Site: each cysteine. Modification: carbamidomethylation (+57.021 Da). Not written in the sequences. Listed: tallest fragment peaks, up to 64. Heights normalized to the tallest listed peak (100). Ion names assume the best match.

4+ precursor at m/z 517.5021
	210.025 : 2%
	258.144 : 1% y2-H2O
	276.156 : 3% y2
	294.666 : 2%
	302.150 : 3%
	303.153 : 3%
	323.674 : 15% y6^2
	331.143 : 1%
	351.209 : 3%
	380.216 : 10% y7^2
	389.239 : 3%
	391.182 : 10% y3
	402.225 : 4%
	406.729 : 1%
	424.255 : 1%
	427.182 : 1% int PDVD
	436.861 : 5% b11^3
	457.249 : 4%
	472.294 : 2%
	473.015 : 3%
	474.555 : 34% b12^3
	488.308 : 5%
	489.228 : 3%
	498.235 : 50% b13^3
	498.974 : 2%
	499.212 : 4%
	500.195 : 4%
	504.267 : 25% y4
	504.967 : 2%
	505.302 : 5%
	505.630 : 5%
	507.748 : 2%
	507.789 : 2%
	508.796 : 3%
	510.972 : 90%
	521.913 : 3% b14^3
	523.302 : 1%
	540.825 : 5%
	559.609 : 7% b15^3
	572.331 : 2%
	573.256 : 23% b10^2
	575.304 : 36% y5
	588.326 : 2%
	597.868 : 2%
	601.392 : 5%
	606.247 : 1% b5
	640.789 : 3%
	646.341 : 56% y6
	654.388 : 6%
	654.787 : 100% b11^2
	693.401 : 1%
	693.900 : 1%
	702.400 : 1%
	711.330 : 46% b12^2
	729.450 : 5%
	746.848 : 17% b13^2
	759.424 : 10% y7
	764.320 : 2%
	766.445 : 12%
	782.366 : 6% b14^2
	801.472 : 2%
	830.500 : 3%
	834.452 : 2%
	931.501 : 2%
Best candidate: MHEAHPDVDIYIAALDEK - 0.90
PTMs: none; Theoretical neutral mass: 2065.9779 Da; Protein match: Uracil phosphoribosyltransferase (upp, P67395); Location: 170-187; Measured neutral mass: 2065.979 Da

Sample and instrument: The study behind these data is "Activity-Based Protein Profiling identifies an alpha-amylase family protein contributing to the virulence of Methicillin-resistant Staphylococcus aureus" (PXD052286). Species of origin: Staphylococcus aureus. The sample: strain: USA300 JE2; material: cells; medium: tryptic soy agar with 100 mM MgCl2; time: 24 h growth; extract: streptavidin enrichment of probe-labelled proteins. Digest: trypsin. How were the spectra acquired? On LTQ Orbitrap, using CID.